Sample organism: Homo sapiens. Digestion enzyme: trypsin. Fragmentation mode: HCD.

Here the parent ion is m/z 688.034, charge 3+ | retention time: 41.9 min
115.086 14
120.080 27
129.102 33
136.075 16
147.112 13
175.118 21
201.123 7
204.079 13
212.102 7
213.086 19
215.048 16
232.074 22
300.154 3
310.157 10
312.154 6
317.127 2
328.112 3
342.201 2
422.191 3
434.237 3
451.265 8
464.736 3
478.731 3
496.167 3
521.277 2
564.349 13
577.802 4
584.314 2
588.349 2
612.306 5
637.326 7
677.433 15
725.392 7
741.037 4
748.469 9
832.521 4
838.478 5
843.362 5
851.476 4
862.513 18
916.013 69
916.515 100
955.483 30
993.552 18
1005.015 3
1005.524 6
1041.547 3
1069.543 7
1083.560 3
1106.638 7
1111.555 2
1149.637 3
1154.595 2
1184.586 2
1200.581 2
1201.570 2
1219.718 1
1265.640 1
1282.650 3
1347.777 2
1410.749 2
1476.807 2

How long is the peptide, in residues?
17 residues in total.

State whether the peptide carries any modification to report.
Modified: yes (carbamidomethylation on C2).

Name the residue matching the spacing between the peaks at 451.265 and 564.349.
The spacing of 113.084 matches leucine or isoleucine (L/I), whose residue mass is 113.084.

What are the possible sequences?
{"AC[+57.0215]PTREQLLMNALLYLR": 0.99}

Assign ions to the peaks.
mz,ion
916.515,y15^2+ 13C
916.013,y15^2+
232.074,b2
175.118,y1
862.513,y7
993.552,y8
136.075,imm Y
677.433,y5
564.349,y4
204.079,a2
748.469,y6
451.265,y3
725.392,int PTREQL
1069.543,b9
1106.638,y9
612.306,int PTREQ
478.731,b8^2+
422.191,b7^2+
434.237,y3-NH3
1041.547,a9
1200.581,b10
317.127,int MNA
1347.777,y11
1476.807,y12
1219.718,y10

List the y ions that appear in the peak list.
y1, y3, y4, y5, y6, y7, y8, y9, y10, y11, y12 and y15.

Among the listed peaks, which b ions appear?
b2, b7, b8, b9 and b10.